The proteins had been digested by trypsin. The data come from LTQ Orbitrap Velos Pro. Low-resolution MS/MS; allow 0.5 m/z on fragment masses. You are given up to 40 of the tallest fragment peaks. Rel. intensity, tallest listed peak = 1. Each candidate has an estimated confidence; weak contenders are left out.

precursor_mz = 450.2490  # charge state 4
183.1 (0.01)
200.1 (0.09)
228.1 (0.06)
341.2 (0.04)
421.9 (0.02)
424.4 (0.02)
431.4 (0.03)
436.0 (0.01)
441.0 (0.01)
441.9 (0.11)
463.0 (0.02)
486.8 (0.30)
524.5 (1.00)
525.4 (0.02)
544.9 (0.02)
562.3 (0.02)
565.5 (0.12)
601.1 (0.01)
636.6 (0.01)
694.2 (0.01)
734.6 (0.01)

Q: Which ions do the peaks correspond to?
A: y12(3+) at 463.0, y13(3+) +A at 486.8, y14(3+) +I at 524.5, b2 +NL at 228.1, b3 +I at 341.2, a2 at 200.1

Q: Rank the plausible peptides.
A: NLIANAIDHAEHKPVR
Probability correct: 99%
Alternatives: none found

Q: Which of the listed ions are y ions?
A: y12, y13 and y14.

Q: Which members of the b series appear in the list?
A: b2 and b3.

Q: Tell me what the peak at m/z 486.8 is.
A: m/z 486.8 is y13(3+): the last 13 residues (ANAIDHAEHKPVR), charge 3+.

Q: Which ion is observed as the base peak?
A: The peak at m/z 524.5 is assigned to y14(3+), which represents the last 14 residues (IANAIDHAEHKPVR), charge 3+.